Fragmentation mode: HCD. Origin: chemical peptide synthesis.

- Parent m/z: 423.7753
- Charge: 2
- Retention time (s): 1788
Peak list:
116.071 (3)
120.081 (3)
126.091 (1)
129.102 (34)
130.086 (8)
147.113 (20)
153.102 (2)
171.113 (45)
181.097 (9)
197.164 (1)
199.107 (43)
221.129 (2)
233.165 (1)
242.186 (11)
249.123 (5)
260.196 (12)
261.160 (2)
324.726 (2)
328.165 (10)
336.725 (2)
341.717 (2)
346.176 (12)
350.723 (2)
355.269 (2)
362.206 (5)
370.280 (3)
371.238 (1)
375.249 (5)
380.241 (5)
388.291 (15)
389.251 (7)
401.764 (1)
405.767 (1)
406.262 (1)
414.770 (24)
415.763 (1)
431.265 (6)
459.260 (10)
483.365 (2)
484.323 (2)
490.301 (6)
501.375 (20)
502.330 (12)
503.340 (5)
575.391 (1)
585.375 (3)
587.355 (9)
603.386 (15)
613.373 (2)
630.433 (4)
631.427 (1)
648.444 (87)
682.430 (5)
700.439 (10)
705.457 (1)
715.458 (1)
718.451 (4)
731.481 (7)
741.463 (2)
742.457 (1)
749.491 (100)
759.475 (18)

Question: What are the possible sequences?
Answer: PTFLKIK
Confidence: almost certain

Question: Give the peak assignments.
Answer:
m/z 120.081: imm F
m/z 129.102: y1-H2O
m/z 130.086: y1-NH3
m/z 147.113: y1
m/z 171.113: a2
m/z 181.097: b2-H2O
m/z 199.107: b2
m/z 221.129: int(TF-CO)
m/z 233.165: int(FL-CO)
m/z 242.186: y2-H2O
m/z 249.123: int(TF)
m/z 260.196: y2
m/z 261.160: int(FL)
m/z 324.726: y5 2+
m/z 328.165: b3-H2O
m/z 341.717: b6-H2O 2+
m/z 346.176: b3
m/z 350.723: b6 2+
m/z 355.269: int(LKI)
m/z 362.206: int(TFL)
m/z 370.280: y3-H2O
m/z 375.249: y6 2+
m/z 388.291: y3
m/z 414.770: precursor-H2O 2+
m/z 431.265: a4
m/z 459.260: b4
m/z 483.365: y4-H2O
m/z 490.301: int(TFLK)
m/z 501.375: y4
m/z 587.355: b5
m/z 648.444: y5
m/z 682.430: b6-H2O
m/z 700.439: b6
m/z 731.481: y6-H2O
m/z 749.491: y6